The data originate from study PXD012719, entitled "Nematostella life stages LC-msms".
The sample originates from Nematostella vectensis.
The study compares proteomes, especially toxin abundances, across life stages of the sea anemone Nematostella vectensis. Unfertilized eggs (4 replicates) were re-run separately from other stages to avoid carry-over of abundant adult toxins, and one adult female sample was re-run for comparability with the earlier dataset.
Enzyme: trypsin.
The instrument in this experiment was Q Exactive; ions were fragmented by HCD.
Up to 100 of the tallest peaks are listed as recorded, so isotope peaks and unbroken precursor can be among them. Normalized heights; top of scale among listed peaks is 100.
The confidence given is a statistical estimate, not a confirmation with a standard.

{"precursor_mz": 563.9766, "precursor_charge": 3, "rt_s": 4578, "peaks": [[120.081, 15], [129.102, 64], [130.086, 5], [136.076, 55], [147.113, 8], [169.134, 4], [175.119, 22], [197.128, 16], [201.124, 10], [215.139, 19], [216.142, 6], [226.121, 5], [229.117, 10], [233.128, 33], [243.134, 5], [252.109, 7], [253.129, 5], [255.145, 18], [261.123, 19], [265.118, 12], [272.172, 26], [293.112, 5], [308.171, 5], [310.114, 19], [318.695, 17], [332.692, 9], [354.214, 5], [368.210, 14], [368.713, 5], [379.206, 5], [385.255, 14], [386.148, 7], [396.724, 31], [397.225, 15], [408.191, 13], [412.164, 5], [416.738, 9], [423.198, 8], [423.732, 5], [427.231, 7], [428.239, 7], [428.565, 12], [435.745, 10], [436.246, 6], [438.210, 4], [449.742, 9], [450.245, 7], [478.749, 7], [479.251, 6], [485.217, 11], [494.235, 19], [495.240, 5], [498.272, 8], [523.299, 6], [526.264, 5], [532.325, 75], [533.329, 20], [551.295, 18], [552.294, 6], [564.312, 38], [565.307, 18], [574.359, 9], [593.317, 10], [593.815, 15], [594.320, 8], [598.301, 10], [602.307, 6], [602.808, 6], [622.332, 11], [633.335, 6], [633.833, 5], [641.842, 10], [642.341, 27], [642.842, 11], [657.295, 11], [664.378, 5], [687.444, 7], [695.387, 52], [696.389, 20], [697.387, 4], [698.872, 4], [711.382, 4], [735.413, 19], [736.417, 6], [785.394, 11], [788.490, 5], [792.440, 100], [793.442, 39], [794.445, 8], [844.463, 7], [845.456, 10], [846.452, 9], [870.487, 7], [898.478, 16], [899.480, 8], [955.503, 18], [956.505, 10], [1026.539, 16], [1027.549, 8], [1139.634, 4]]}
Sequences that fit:
1. LKDGHLAYPYFIPR - secure
Modifications: none; Monoisotopic mass: 1688.9039 Da; Precursor mass error: +2.4 ppm; Intensity explained: 59%; Measured neutral mass: 1688.908 Da; Residues whose order the peaks leave open: L1-H5
Peak annotations: y(1) = 175.119 | y(2) = 272.172 | y(3) = 385.255 | y(4) = 532.325 | y(5) = 695.387 | y(6) = 792.440 | y(6)++ = 396.724 | y(7) = 955.503 | y(8) = 1026.539 | y(9) = 1139.634 | b(5) = 551.295 | b(6) = 664.378 | b(6)++ = 332.692 | b(7) = 735.413 | b(7)++ = 368.210 | b(8) = 898.478 | b(8)++ = 449.742 | b(9)++ = 498.272 | y(2)-NH3 = 255.145 | a(5) = 523.299 | a(8) = 870.487 | prec++ = 845.456 | internal YP-CO = 233.128 | internal YP = 261.123 | internal GHL = 308.171 | internal DGH = 310.114 | internal GHLA = 379.206 | internal PYF = 408.191 | internal DGHL = 423.198 | internal KDGH = 438.210 | immonium F = 120.081 | immonium Y = 136.076 | b(7)++ 13C = 368.713 | y(6)++ 13C = 397.225 | b(8)++ 13C = 450.245 | y(4) 13C = 533.329 | b(5) 13C = 552.294 | y(5) 13C = 696.389 | y(5) 13C2 = 697.387 | b(7) 13C = 736.417 | y(6) 13C = 793.442 | y(6) 13C2 = 794.445 | b(8) 13C = 899.480 | y(7) 13C = 956.505 | y(8) 13C = 1027.549